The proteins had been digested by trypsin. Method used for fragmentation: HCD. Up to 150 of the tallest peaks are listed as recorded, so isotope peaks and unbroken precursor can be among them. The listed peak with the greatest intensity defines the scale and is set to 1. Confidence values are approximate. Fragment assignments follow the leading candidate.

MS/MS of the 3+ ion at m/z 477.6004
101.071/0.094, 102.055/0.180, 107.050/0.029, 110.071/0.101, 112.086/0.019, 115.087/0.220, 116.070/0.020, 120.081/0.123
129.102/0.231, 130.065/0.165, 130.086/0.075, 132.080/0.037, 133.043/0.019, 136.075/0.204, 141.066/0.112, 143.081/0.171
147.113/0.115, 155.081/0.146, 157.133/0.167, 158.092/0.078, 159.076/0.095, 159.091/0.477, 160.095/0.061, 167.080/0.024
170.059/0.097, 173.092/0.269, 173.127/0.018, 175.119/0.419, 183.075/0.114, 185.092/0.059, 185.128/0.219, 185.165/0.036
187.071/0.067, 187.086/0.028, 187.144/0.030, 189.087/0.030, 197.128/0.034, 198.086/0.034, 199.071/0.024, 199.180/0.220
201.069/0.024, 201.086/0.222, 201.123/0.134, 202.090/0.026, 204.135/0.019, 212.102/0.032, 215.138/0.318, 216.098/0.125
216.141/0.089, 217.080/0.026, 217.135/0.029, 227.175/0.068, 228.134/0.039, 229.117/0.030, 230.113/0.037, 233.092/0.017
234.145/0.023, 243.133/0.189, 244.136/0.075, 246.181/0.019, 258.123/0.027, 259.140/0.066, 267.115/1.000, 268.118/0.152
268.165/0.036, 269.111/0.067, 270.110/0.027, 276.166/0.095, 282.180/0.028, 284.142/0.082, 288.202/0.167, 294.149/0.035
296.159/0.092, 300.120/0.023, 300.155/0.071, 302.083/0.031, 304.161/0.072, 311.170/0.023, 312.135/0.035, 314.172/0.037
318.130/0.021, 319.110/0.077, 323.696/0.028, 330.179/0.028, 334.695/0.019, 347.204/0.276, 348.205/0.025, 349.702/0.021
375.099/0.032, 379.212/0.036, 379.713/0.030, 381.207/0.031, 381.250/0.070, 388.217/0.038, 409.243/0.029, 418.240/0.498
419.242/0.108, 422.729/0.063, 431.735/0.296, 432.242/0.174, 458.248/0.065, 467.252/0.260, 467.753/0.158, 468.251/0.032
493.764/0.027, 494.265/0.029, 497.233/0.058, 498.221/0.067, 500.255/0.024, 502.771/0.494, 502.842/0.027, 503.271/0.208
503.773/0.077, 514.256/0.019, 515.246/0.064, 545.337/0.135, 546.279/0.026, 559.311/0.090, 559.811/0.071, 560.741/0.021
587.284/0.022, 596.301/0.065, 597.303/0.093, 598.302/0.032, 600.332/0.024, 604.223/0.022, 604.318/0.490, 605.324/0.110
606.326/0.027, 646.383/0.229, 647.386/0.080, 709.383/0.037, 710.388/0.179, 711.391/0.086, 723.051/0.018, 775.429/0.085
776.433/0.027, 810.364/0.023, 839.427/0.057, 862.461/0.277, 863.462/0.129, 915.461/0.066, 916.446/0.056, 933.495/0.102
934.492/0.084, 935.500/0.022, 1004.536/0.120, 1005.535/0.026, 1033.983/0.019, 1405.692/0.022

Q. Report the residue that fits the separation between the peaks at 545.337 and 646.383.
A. Observed difference: 101.046. Matching residue: threonine (T). Residue mass: 101.048.

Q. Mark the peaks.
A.
102.055  a1
112.086  Imm-R-NH3
158.092  y1-NH3
173.092  a2
175.119  y1
183.075  b2-H2O
201.086  b2
202.090  b2 isotope
212.102  internal AAS-H2O
230.113  internal AAS
296.159  b3-H2O
300.120  internal SET-H2O
304.161  y2
314.172  b3
318.130  internal SET
323.696  y5++
379.212  y6-H2O++
379.713  y6-H2O++ isotope
388.217  y6++
409.243  b4-H2O
422.729  y7-H2O++
431.735  y7++
458.248  y8-H2O++
467.252  y8++
467.753  y8++ isotope
468.251  y8++ 2nd isotope
493.764  y9-H2O++
494.265  y9-H2O++ isotope
502.771  y9++
503.271  y9++ isotope
503.773  y9++ 2nd isotope
545.337  y4
559.311  y10++
559.811  y10++ isotope
646.383  y5
647.386  y5 isotope
775.429  y6
776.433  y6 isotope
862.461  y7
863.462  y7 isotope
933.495  y8
934.492  y8 isotope
935.500  y8 2nd isotope
1004.536  y9
1005.535  y9 isotope

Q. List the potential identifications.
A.
1) EALIAASETLKER [0.99]